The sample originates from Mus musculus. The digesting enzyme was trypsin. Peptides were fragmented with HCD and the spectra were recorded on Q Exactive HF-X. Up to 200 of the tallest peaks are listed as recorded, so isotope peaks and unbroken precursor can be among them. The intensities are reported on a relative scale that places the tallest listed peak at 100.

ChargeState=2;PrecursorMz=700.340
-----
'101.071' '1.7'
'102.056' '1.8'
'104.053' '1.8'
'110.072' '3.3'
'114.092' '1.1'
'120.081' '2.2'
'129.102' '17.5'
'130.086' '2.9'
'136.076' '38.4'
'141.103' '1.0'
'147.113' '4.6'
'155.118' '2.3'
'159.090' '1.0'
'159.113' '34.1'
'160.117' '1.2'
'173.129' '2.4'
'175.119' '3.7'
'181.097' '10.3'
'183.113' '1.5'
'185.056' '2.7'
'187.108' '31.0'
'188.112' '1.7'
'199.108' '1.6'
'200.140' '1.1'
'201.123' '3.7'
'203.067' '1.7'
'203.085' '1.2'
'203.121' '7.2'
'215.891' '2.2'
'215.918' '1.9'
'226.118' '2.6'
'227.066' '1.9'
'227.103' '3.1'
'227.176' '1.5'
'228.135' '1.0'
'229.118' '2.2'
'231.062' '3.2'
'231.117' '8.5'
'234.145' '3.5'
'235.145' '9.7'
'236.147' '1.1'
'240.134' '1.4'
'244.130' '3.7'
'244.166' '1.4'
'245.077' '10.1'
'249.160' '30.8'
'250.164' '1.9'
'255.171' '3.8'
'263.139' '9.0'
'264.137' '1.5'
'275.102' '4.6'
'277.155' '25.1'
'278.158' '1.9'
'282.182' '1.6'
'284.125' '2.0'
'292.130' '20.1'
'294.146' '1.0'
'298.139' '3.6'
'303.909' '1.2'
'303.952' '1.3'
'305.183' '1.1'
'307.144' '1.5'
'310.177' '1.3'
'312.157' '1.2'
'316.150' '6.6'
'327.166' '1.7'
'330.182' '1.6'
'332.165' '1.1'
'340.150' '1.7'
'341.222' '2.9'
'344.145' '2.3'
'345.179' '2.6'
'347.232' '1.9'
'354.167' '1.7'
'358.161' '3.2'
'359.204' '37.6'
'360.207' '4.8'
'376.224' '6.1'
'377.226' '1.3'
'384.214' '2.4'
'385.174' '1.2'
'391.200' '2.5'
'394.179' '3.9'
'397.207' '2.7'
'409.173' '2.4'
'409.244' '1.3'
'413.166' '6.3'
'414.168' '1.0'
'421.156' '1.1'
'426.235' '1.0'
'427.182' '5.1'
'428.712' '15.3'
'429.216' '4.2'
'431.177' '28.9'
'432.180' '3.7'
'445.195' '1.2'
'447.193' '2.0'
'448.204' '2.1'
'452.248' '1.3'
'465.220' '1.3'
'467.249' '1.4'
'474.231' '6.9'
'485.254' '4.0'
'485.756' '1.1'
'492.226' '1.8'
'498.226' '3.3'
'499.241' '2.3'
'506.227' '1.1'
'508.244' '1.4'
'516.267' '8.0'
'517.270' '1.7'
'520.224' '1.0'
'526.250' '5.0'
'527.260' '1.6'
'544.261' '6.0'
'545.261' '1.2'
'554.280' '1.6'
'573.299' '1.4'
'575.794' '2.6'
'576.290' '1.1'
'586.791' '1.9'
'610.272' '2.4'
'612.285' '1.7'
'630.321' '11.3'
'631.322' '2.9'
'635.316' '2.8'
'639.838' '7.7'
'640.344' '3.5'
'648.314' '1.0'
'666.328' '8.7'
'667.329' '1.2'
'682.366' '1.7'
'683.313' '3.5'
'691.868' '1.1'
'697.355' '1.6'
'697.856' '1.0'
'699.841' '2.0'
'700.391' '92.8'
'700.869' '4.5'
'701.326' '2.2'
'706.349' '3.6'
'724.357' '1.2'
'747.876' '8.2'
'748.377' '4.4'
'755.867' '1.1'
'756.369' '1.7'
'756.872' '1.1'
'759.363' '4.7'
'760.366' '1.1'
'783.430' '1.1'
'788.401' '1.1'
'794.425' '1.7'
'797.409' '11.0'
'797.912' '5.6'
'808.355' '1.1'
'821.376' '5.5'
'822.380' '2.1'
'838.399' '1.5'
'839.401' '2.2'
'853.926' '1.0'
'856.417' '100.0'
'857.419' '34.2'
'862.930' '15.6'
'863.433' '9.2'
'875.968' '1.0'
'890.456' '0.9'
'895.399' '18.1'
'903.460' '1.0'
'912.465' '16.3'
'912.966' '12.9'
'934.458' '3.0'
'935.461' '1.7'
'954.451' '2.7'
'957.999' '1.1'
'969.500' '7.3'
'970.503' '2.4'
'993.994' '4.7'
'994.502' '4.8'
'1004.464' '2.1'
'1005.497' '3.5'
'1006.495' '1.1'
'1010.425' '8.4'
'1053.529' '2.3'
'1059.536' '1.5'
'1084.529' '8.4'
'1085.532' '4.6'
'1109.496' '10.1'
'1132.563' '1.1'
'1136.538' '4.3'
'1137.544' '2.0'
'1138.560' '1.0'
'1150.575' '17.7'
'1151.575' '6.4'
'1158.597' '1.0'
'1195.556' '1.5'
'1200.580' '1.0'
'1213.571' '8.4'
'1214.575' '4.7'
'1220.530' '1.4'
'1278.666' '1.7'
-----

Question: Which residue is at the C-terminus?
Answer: Arginine, i.e. R.

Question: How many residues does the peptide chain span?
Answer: 13 amino acid residues.

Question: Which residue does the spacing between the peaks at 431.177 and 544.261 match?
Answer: Between the peaks lies a gap of 113.084, matching leucine or isoleucine (L/I), for which the residue mass is 113.084.

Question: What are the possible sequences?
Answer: SVEDLPEGVDPSR (almost certain)

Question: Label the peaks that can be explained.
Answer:
mz,ion
102.06,immonium E
159.11,a2
160.12,a2 isotope
175.12,y1
187.11,b2
188.11,b2 isotope
199.11,int(PE-CO)
201.12,int(VE-CO)
227.07,int(ED-H2O)
227.10,int(PE)
229.12,int(VE)
245.08,int(ED)
284.13,int(PEG)
298.14,b3-H2O
312.16,int(VDP)
316.15,b3
340.15,int(EDL-H2O)
344.15,int(VED)
358.16,int(EDL)
359.20,y3
360.21,y3 isotope
397.21,int(LPEG)
413.17,b4-H2O
414.17,b4-H2O isotope
428.71,y8²⁺
429.22,y8²⁺ isotope
431.18,b4
432.18,b4 isotope
474.23,y4
485.25,y9²⁺
485.76,y9²⁺ isotope
516.27,a5
517.27,a5 isotope
526.25,b5-H2O
544.26,b5
545.26,b5 isotope
573.30,y5
630.32,y6
631.32,y6 isotope
648.31,y12-NH3²⁺
759.36,y7
760.37,y7 isotope
838.40,y8-H2O
856.42,y8
857.42,y8 isotope
969.50,y9
970.50,y9 isotope
1084.53,y10
1085.53,y10 isotope
1195.56,y11-H2O
1213.57,y11
1214.58,y11 isotope
Another precursor seems to contribute: IYVMVTDKPVC[Carbamidomethyl]KPC[Carbamidomethyl]YVK/3 at m/z 700.69, with y1 147.11, b2 277.16, b3 376.22, y3 409.24, y5 666.33, y6 794.43, y7 954.45, y8 1053.53, y9 1150.58, y10 1278.67